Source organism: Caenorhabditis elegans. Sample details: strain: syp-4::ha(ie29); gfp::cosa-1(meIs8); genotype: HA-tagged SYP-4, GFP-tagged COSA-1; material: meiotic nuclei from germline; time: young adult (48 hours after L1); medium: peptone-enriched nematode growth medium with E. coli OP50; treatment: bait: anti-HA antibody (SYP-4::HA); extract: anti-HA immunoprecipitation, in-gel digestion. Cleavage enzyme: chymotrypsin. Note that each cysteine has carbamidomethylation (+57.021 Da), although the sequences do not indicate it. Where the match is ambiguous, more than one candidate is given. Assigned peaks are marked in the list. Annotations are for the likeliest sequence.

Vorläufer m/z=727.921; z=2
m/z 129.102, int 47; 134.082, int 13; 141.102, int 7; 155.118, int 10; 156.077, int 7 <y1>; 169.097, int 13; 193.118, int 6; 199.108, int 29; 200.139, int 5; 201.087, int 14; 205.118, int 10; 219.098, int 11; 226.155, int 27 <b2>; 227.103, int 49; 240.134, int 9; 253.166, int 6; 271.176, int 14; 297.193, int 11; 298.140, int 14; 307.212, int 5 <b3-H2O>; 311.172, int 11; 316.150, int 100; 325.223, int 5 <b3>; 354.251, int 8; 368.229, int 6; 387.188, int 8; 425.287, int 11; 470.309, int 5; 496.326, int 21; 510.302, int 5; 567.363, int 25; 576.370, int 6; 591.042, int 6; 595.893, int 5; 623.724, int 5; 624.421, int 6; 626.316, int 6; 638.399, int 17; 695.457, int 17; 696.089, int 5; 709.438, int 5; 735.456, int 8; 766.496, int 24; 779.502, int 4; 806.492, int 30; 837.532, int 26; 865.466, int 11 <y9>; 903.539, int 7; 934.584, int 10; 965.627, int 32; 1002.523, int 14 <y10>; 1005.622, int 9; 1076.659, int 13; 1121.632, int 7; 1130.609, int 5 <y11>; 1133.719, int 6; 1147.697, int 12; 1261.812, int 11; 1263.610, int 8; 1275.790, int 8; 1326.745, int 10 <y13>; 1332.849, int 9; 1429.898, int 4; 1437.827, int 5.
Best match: KPVKHGRPGIGATH
Reliability: 90%
PTMs: none
Molecular formula: C64H107N23O16
Monoisotopic mass: 1453.8266 Da
Explained intensity: 10%
Protein: Small ribosomal subunit protein uS19 (rps-15, Q9XVP0)
Species: Caenorhabditis elegans
Neutral mass: 1453.827 Da
Order not shown by the fragments: G6-T13